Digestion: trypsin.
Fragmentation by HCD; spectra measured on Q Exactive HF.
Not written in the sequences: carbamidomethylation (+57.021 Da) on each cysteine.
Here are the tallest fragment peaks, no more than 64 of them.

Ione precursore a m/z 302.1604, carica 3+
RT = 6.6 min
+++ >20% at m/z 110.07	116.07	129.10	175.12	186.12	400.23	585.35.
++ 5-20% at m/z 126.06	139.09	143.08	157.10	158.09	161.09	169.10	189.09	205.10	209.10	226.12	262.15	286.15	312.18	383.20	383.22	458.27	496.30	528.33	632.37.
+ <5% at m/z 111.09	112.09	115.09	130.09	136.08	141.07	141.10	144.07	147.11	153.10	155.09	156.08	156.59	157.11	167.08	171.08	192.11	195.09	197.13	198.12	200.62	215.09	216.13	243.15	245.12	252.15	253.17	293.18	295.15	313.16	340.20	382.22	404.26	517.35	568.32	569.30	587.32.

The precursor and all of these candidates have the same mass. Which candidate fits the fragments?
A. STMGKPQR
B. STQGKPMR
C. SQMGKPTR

STMGKPQR, choice A. Matched b and y ions by option: 7 for A, 2 for B and 1 for C.

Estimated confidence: confident, 99%
Annotation: 175.12 y1, 400.23 y3, 200.62 y3++, 528.33 y4, 585.35 y5, 293.18 y5++, 189.09 b2, 157.11 y1-H2O, 158.09 y1-NH3, 286.15 y2-NH3, 382.22 y3-H2O, 383.20 y3-NH3, 568.32 y5-NH3, 171.08 b2-H2O, 161.09 a2, 112.09 R-NH3 immonium